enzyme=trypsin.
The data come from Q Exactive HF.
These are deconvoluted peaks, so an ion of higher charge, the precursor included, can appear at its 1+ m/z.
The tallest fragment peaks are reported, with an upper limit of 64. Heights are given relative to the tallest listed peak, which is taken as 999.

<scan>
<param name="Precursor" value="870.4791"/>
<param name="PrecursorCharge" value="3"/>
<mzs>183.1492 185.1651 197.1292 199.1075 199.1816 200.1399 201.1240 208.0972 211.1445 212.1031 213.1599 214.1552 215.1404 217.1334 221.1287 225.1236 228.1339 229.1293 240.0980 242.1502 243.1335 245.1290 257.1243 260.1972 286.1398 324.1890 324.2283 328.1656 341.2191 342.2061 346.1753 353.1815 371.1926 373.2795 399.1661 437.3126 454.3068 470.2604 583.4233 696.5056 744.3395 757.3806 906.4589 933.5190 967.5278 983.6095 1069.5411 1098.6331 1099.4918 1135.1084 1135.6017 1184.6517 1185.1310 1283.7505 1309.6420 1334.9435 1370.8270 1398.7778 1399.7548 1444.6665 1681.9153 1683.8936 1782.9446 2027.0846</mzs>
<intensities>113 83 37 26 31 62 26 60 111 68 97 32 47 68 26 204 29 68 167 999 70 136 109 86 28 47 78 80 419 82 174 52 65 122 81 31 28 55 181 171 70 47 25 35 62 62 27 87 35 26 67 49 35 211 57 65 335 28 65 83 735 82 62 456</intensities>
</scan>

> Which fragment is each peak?
y2 +IK 260.20; y3 +L 373.28; y5 +PI 583.42; y6 +L 696.51; y9 +ATD 983.61; y10 +D 1098.63; y12 +GK 1283.75; y13 +D 1398.78; y15 +PW 1681.92; y16 +T 1782.94; y18 +PF 2027.08; y20^2+ +LE 1135.11; y21^2+ +V 1184.65; b2 +LQ 242.15; b3 +V 341.22; b4 +L 454.31; y19-H2O^2+ 1069.54; b2-NH3 225.12; b3-NH3 324.19; b11-NH3 1309.64; a2 214.16; int. LP-CO 183.15; int. VL-CO 185.17; int. TP 199.11; int. QV-CO 200.14; int. LP 211.14; int. VL 213.16; int. LE-CO 215.14; int. PF-CO 217.13; int. QV 228.13; int. LE 243.13; int. PF 245.13; int. LPI 324.23; int. PFT-H2O 328.17; int. PFT 346.18; int. PWD 399.17; int. LPIL 437.31; int. QVLE 470.26; int. PFTPWD 744.34; y20^2+ M+1 1135.60

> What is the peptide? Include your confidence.
LQVLEPFTPWDGKDATDLPILIK
Probability correct: 99%
Other contenders: n/a

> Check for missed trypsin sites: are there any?
Count: 1. Location: after K13.

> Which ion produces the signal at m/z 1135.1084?
Ion: y20^2+. m/z: 1135.1084. Corresponds to the last 20 residues (LEPFTPWDGKDATDLPILIK), charge 2+.

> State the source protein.
Aconitate hydratase, mitochondrial (VDGE_02332, A0A444RLH1), residues 573 to 595; the same sequence is also encoded elsewhere (other genes: 1).